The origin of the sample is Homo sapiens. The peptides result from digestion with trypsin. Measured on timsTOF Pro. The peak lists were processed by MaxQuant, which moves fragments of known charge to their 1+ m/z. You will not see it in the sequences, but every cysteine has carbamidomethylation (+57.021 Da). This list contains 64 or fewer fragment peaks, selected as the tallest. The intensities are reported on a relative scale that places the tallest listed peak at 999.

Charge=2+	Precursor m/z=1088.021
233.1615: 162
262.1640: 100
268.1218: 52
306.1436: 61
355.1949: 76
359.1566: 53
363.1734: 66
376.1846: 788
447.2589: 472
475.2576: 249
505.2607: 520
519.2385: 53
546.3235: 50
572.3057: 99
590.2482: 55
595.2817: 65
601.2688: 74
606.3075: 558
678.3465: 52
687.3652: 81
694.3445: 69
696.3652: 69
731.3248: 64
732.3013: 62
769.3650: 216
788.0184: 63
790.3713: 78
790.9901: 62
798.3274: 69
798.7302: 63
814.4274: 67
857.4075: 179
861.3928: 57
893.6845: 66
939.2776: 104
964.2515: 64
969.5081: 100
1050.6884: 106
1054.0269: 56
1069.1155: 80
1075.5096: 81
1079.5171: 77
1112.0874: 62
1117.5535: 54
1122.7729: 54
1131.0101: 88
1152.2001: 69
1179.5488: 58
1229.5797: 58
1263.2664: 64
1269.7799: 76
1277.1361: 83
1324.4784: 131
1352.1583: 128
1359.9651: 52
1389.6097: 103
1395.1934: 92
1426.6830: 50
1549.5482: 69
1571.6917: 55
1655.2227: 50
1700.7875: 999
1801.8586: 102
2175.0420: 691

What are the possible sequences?
FIDVPTLCEMLSYTPSSSK
Confidence: very high, 99%
Could also be: n/a

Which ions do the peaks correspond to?
233.1615 a2, 359.1566 internal-PSSS, 376.1846 b3, 447.2589 a4, 475.2576 b4, 505.2607 y5, 572.3057 b5, 606.3075 y6, 732.3013 internal-PTLCEM, 769.3650 y7, 969.5081 y9, 1075.5096 b9, 1079.5171 parent-NH3²⁺, 1229.5797 y11, 1389.6097 y12, 1700.7875 y15, 2175.0420 parent